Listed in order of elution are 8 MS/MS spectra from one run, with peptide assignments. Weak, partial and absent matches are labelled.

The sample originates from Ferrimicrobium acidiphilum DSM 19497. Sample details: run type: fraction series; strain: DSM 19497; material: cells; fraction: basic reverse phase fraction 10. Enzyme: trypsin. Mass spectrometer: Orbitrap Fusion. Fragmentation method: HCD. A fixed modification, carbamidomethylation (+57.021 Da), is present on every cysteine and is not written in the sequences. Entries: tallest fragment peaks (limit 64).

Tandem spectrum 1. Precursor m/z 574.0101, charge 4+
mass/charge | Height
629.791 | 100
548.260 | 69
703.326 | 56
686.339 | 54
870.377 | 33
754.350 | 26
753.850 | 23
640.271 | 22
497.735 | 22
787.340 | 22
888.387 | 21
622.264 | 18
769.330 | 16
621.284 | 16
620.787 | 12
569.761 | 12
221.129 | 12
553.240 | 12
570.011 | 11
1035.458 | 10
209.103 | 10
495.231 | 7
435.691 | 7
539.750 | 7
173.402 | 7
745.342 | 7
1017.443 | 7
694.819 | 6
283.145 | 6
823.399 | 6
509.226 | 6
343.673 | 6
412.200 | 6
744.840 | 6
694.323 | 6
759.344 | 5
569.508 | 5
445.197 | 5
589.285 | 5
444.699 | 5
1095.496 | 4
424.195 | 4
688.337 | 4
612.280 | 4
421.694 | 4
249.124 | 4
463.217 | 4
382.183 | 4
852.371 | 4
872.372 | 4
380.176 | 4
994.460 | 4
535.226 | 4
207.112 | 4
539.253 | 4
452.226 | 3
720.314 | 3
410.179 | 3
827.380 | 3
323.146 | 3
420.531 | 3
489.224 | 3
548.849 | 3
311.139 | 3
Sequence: AHNTESFTFYTGNHPHNYR (prob. 0.99)
Precursor mass error: +0.7 ppm
Specificity: one end was not made by the enzyme
Identified fragments: [(209.10, "b2"), (221.13, "int. FT-CO"), (249.12, "int. FT"), (283.15, "int. FY-CO"), (311.14, "int. FY"), (323.15, "b3"), (343.67, "y5^2"), (410.18, "int. TGNH"), (412.20, "y6^2"), (424.20, "b4"), (435.69, "b8-H2O^2"), (444.70, "b8^2"), (445.20, "b8^2 M+1"), (452.23, "y3"), (489.22, "y8-NH3^2"), (497.74, "y8^2"), (509.23, "b9-H2O^2"), (535.23, "b5-H2O"), (539.25, "y9-H2O^2"), (539.75, "y9-NH3^2"), (548.26, "y9^2"), (553.24, "b5"), (569.51, "parent-H2O^4"), (569.76, "parent-H2O^4 M+1"), (570.01, "parent-H2O^4 M+2"), (589.29, "y4"), (612.28, "a6"), (620.79, "y10-H2O^2"), (621.28, "y10-NH3^2"), (622.26, "b6-H2O"), (629.79, "y10^2"), (640.27, "b6"), (686.34, "y5"), (694.32, "y11-H2O^2"), (694.82, "y11-NH3^2"), (703.33, "y11^2"), (744.84, "y12-H2O^2"), (745.34, "y12-NH3^2"), (753.85, "y12^2"), (754.35, "y12^2 M+1"), (759.34, "a7"), (769.33, "b7-H2O"), (787.34, "b7"), (823.40, "y6"), (827.38, "y13^2"), (870.38, "b8-H2O"), (888.39, "b8"), (994.46, "y8"), (1017.44, "b9-H2O"), (1035.46, "b9")]

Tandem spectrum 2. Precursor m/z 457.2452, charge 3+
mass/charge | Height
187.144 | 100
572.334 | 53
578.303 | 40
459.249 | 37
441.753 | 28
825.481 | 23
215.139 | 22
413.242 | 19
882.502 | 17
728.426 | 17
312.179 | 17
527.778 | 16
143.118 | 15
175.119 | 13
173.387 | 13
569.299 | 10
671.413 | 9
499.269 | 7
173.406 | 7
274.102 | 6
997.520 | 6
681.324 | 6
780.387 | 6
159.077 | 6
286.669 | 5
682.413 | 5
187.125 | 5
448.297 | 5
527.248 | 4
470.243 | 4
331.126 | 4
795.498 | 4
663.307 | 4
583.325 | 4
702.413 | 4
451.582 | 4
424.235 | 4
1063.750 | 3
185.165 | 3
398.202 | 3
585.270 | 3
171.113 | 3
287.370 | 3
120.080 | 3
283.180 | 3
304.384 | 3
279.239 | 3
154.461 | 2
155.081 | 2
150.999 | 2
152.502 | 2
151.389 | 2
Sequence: TLTGDGPGVLFHR (prob. 0.99)
Precursor mass error: -0.9 ppm
Specificity: one end was not made by the enzyme
Identified fragments: [(120.08, "imm F"), (155.08, "int. GP"), (159.08, "int. TG"), (175.12, "y1"), (187.14, "a2"), (215.14, "b2"), (274.10, "int. TGD"), (286.67, "y4^2"), (312.18, "y2"), (331.13, "int. TGDG"), (413.24, "y7^2"), (441.75, "y8^2"), (459.25, "y3"), (499.27, "y9^2"), (527.25, "b6-H2O"), (527.78, "y10^2"), (569.30, "y11-H2O^2"), (572.33, "y4"), (578.30, "y11^2"), (671.41, "y5"), (681.32, "b8-H2O"), (728.43, "y6"), (780.39, "b9-H2O"), (825.48, "y7"), (882.50, "y8"), (997.52, "y9")]

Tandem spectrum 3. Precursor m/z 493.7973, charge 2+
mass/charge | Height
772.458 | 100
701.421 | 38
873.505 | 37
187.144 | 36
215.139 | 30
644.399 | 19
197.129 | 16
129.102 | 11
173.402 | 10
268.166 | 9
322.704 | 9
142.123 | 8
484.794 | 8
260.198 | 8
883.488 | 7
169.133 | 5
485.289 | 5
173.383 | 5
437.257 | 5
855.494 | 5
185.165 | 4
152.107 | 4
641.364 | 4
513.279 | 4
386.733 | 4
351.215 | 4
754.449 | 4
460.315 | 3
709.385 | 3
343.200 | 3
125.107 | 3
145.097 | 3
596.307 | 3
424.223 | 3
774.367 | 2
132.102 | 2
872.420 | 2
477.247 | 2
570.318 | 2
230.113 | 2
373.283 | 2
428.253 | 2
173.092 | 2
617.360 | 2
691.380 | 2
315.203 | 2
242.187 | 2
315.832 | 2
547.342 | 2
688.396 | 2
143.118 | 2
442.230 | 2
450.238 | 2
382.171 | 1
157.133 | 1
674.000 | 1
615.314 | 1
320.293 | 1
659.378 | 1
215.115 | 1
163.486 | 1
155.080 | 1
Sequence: LTAGPSSLKL (prob. 0.99)
Precursor mass error: -0.8 ppm
Specificity: one end was not made by the enzyme
Identified fragments: [(132.10, "y1"), (145.10, "int. TA-CO"), (155.08, "int. GP"), (173.09, "int. TA"), (187.14, "a2"), (197.13, "b2-H2O"), (215.14, "b2"), (230.11, "int. TAG"), (242.19, "y2-H2O"), (260.20, "y2"), (268.17, "b3-H2O"), (315.20, "a4"), (322.70, "y6^2"), (343.20, "b4"), (351.22, "y7^2"), (373.28, "y3"), (386.73, "y8^2"), (428.25, "b9^2"), (437.26, "y9^2"), (460.32, "y4"), (484.79, "parent-H2O^2"), (485.29, "parent-NH3^2"), (547.34, "y5"), (596.31, "b7-H2O"), (644.40, "y6"), (701.42, "y7"), (709.39, "b8-H2O"), (754.45, "y8-H2O"), (772.46, "y8"), (855.49, "b9"), (873.51, "y9")]

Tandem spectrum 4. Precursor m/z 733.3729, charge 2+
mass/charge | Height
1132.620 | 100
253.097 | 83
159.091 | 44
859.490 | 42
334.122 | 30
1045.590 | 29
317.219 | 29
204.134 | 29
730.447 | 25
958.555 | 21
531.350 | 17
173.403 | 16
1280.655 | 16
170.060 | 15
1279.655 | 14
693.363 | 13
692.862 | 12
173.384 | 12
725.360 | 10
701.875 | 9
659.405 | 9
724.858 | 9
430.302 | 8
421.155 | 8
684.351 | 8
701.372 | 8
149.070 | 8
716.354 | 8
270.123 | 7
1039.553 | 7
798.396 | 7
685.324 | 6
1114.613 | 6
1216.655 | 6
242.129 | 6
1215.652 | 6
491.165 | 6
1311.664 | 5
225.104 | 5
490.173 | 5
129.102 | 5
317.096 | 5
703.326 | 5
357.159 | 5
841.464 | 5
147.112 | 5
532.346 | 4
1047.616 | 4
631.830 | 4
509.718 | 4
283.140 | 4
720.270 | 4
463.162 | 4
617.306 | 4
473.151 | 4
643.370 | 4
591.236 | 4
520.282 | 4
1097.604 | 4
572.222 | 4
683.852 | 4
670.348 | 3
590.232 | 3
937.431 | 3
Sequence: WM[+15.9949]SSVQ[+0.9840]AQTILGK (prob. 0.99)
Precursor mass error: +2.0 ppm
Identified fragments: [(129.10, "y1-H2O"), (147.11, "y1"), (159.09, "imm W"), (204.13, "y2"), (270.12, "b2-CH4SO"), (317.22, "y3"), (334.12, "b2"), (357.16, "b3-CH4SO"), (421.16, "b3"), (430.30, "y4"), (490.17, "b4-H2O"), (531.35, "y5"), (659.41, "y6"), (701.37, "parent-CH4SO^2"), (701.88, "parent-CH4SO^2 M+1"), (724.86, "parent-NH3^2"), (725.36, "parent-NH3^2 M+1"), (730.45, "y7"), (859.49, "y8"), (958.56, "y9"), (1045.59, "y10"), (1114.61, "y11-H2O"), (1132.62, "y11"), (1215.65, "y12-CH4SO"), (1216.66, "y12-CH4SO M+1"), (1279.66, "y12"), (1280.66, "y12 M+1")]

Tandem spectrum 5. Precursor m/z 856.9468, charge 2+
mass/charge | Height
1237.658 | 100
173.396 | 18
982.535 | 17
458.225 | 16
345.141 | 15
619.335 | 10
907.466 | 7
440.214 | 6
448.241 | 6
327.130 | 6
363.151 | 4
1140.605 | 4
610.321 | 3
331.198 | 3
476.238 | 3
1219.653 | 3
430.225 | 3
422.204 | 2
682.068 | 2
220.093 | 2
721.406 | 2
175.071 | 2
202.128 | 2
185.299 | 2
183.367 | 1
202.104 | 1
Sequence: SSSTIPGTPPTVAWPSK (prob. 0.90)
Precursor mass error: +0.6 ppm
Specificity: one end was not made by the enzyme
Identified fragments: [(175.07, "b2"), (331.20, "y3"), (345.14, "b4-H2O"), (363.15, "b4"), (448.24, "a5"), (458.23, "b5-H2O"), (476.24, "b5"), (610.32, "y12-H2O^2"), (619.34, "y12^2"), (982.54, "y9"), (1140.61, "y11"), (1219.65, "y12-H2O"), (1237.66, "y12")]

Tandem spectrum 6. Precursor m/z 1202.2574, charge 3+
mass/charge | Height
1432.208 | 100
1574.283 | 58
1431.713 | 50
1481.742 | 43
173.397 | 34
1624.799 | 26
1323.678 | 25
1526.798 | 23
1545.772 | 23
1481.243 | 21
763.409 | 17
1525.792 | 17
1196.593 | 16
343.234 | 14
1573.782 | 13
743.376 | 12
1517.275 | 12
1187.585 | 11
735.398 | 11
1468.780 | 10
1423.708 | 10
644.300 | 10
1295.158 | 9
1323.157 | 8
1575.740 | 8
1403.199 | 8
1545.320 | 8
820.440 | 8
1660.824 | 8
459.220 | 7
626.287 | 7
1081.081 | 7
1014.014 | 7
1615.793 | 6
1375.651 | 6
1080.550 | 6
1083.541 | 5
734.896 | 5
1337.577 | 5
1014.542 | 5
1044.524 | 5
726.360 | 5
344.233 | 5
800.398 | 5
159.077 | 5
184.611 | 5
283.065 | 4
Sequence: ASQATGGAVGCGTISQYQ[+0.9840]Q[+0.9840]VLGPNYTHAVETLPVK (prob. 0.30) or ASQATGGAVGCGTISQ[+0.9840]YQQ[+0.9840]VLGPNYTHAVETLPVK (prob. 0.25) or ASQATGGAVGCGTISQ[+0.9840]YQ[+0.9840]QVLGPNYTHAVETLPVK (prob. 0.25)
Identified fragments for the first candidate: [(159.08, "b2"), (343.23, "y3"), (459.22, "b5"), (626.29, "b8-H2O"), (644.30, "b8"), (734.90, "y13^2"), (743.38, "b9"), (763.41, "y14^2"), (800.40, "b10"), (1187.59, "y21^2"), (1196.59, "parent-NH3^3"), (1403.20, "y25^2"), (1431.71, "y26^2"), (1432.21, "y26^2 M+1"), (1468.78, "y13"), (1481.24, "y27^2"), (1481.74, "y27^2 M+1"), (1525.79, "y14"), (1526.80, "y14 M+1"), (1573.78, "y30^2"), (1615.79, "y31-NH3^2")]

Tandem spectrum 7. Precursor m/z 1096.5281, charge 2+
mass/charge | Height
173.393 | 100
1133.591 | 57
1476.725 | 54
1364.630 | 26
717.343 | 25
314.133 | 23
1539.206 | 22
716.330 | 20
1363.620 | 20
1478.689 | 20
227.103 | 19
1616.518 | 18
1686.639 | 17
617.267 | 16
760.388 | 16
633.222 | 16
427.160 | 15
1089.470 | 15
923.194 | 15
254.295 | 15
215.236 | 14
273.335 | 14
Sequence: PESMTAVLDDPYILYYSSK (prob. 0.90)
Precursor mass error: +1.0 ppm
Specificity: one end was not made by the enzyme
Identified fragments: [(227.10, "b2"), (314.13, "b3"), (427.16, "b4-H2O"), (617.27, "b6"), (716.33, "b7"), (760.39, "y6"), (1133.59, "y9"), (1476.73, "y12")]

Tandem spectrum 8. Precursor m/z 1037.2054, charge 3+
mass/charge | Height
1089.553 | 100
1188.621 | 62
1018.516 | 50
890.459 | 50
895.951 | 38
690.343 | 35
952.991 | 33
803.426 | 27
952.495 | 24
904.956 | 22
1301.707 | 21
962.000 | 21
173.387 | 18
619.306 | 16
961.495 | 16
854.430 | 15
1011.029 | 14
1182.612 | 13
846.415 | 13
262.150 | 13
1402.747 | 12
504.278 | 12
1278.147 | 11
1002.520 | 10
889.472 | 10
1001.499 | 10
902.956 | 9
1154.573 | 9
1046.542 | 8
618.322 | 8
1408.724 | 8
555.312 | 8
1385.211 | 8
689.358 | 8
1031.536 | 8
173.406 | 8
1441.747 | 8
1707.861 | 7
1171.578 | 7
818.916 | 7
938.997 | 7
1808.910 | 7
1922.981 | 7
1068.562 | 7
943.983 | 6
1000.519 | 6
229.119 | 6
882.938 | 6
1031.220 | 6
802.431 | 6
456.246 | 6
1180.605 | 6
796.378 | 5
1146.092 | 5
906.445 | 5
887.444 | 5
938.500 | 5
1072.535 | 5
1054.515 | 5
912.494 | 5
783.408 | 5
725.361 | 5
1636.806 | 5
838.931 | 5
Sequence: VQ[+0.9840]LNVEEVRNPELDATLVAQSIADQ[+0.9840]ISR (prob. 0.75) or VQLN[+0.9840]VEEVRNPELDATLVAQSIADQ[+0.9840]ISR (prob. 0.25)
Identified fragments for the first candidate: [(229.12, "b2"), (262.15, "y2"), (456.25, "b4"), (504.28, "y4"), (555.31, "b5"), (619.31, "y5"), (690.34, "y6"), (796.38, "b7-NH3"), (803.43, "y7"), (818.92, "b14^2"), (854.43, "b15^2"), (890.46, "y8"), (895.95, "b16-H2O^2"), (904.96, "b16^2"), (952.50, "b17-H2O^2"), (952.99, "b17-NH3^2"), (961.50, "b17^2"), (962.00, "b17^2 M+1"), (1000.52, "y9-H2O"), (1001.50, "y9-NH3"), (1002.52, "b18-NH3^2"), (1011.03, "b18^2"), (1018.52, "y9"), (1031.54, "parent-NH3^3"), (1046.54, "b19^2"), (1068.56, "b9"), (1072.54, "y10-NH3"), (1089.55, "y10"), (1182.61, "b10"), (1188.62, "y11"), (1278.15, "y23^2"), (1301.71, "y12"), (1402.75, "y13"), (1408.72, "b12"), (1636.81, "b14"), (1707.86, "b15"), (1808.91, "b16")]